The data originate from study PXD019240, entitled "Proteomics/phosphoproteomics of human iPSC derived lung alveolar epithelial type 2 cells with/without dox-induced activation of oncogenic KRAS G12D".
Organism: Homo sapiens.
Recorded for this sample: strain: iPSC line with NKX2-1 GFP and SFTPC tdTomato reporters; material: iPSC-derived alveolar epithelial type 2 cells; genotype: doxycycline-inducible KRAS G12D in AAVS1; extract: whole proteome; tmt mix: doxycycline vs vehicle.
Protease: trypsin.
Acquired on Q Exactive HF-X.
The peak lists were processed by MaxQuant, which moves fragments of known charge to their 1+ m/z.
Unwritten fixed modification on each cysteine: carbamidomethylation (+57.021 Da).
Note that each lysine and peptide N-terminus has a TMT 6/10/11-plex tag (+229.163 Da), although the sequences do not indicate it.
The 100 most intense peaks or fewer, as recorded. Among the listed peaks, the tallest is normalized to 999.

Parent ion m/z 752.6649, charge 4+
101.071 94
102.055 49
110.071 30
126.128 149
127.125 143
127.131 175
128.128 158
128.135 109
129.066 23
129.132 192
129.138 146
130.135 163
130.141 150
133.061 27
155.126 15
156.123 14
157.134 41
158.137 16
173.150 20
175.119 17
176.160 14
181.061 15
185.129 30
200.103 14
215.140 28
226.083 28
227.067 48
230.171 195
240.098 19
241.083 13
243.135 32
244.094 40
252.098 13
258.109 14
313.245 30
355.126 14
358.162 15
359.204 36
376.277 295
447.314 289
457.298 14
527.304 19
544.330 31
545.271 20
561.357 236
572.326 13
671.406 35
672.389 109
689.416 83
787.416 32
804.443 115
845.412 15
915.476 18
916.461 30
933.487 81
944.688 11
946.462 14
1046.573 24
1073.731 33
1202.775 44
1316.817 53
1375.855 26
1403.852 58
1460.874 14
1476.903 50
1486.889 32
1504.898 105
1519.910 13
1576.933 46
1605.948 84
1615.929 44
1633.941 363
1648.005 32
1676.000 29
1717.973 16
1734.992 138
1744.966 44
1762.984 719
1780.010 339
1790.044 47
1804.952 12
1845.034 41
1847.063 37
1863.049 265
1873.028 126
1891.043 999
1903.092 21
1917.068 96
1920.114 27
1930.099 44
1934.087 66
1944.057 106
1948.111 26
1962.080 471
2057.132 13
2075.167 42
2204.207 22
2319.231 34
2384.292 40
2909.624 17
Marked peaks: 1891.043: b10, 1762.984: b9, 1962.080: b11, 1633.941: b8, 376.277: y1, 447.314: y2, 1863.049: a10, 561.357: y3, 230.171: cleaved tag, 129.132: reporter, 127.131: reporter, 130.135: reporter, 128.128: reporter, 130.141: reporter, 126.128: reporter, 129.138: reporter, 127.125: reporter, 1734.992: a9, 1873.028: b10-H2O, 804.443: y5, 128.135: reporter, 672.389: y4-NH3, 1944.057: b11-H2O, 1504.898: b7, 101.071: imm Q, 1605.948: a8, 689.416: y4, 933.487: y6, 1934.087: a11, 1403.852: b6, 1316.817: b5, 1476.903: a7, 102.055: imm E, 1202.775: b4, 1615.929: b8-H2O, 1744.966: b9-H2O, 2075.167: b12, 157.134: int. AL-CO, 244.094: int. EN, 671.406: y4-H2O, 2319.231: b14, 1073.731: b3, 1486.889: b7-H2O, 787.416: y5-NH3, 243.135: int. LE, 544.330: y3-NH3, 185.129: int. AL, 916.461: y6-NH3, 226.083: int. EN-H2O, 215.140: int. LE-CO, 1375.855: a6, 1046.573: y7, 2204.207: b13, 240.098: int. EQ-H2O, 915.476: y6-H2O, 358.162: int. LED, 258.109: int. EQ, 200.103: int. QA, 944.688: b2
Best candidate: KKEENSTEEQALEDQNAK (99%)
Precursor error: +0.8 ppm | Matched intensity: 84% | Bond coverage: 16 of 17 | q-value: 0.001 | From protein: Something about silencing protein 10 (UTP3, Q9NQZ2) | Position in protein: 391-408 | Protein's organism: Homo sapiens | Residues whose order the peaks leave open: K1-K2